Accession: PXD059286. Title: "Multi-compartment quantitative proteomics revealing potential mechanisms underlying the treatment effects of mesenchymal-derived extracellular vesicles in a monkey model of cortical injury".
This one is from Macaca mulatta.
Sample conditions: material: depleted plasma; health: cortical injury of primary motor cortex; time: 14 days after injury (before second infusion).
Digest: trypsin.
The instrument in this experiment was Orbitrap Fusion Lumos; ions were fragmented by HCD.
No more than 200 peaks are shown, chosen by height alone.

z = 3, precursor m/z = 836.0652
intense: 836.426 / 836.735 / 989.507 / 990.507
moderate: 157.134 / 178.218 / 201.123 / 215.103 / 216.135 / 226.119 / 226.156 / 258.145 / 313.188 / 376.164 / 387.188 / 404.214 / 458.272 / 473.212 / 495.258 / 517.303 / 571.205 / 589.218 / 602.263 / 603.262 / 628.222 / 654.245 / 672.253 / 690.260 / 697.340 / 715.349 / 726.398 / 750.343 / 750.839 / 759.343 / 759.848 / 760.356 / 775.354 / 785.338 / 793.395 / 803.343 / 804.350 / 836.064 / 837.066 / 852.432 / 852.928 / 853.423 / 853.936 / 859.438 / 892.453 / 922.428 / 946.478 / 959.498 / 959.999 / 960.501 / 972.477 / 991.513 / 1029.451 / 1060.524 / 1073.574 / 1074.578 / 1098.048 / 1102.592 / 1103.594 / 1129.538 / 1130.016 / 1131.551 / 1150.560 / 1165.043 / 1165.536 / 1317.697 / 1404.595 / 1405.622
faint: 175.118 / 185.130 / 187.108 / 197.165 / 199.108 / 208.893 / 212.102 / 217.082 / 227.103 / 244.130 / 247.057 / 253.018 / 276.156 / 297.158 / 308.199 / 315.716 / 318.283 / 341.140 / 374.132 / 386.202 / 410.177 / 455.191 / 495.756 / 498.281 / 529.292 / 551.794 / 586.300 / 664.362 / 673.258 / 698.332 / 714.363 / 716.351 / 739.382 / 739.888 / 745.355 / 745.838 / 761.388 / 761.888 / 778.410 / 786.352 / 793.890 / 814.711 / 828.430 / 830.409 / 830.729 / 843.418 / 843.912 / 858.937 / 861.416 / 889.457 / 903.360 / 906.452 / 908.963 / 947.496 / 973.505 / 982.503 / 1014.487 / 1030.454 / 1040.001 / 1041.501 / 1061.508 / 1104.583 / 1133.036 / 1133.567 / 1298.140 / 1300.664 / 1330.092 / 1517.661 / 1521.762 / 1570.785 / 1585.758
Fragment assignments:
276.16,y2 +EK
404.21,y3 +Q
517.30,y4 +L
664.36,y5 +F
778.41,y6 +N
892.45,y7 +N
989.51,y8 +P
495.26,y8^2
1102.59,y9 +L
551.79,y9^2
739.38,y12^2 +C[Carbamidomethyl]SK
852.43,y14^2 +PE
908.96,y15^2 +L
959.50,y16^2 +T
589.22,b5
690.26,b6 +T
803.34,b7 +L
1029.45,b9 +PE
1404.60,b12 +C[Carbamidomethyl]SK
1517.66,b13 +L
759.34,b13^2
258.15,y2-18
386.20,y3-18
387.19,y3-17
761.39,y6-17
972.48,y8-17
843.42,y14-18^2
571.21,b5-18
672.25,b6-18
785.34,b7-18
750.34,b13-18^2
247.06,a2
775.35,a7
836.06,precursor^3
199.11,int. PE-28
212.10,int. PN
216.14,int. SK
227.10,int. PE
244.13,int. DK
376.16,int. C[Carbamidomethyl]SK
473.21,int. PNNF
586.30,int. PNNFL
602.26,int. PEC[Carbamidomethyl]SK
714.36,int. PNNFLQ
715.35,int. PEC[Carbamidomethyl]SKL
495.76,y8^2 isotope
603.26,int. PEC[Carbamidomethyl]SK isotope
673.26,b6-18 isotope
716.35,int. PEC[Carbamidomethyl]SKL isotope
739.89,y12^2 isotope
750.84,b13-18^2 isotope
759.85,b13^2 isotope
804.35,b7 isotope
852.93,y14^2 isotope
853.42,y14^2 2nd isotope
960.00,y16^2 isotope
960.50,y16^2 2nd isotope
990.51,y8 isotope
991.51,y8 2nd isotope
1030.45,b9 isotope
1103.59,y9 isotope
Likeliest peptide: C[Pyro-carbamidomethyl]MADKTLPEC[Carbamidomethyl]SKLPNNFLQEK
Certainty: favoured
Observed mass: 2505.174 Da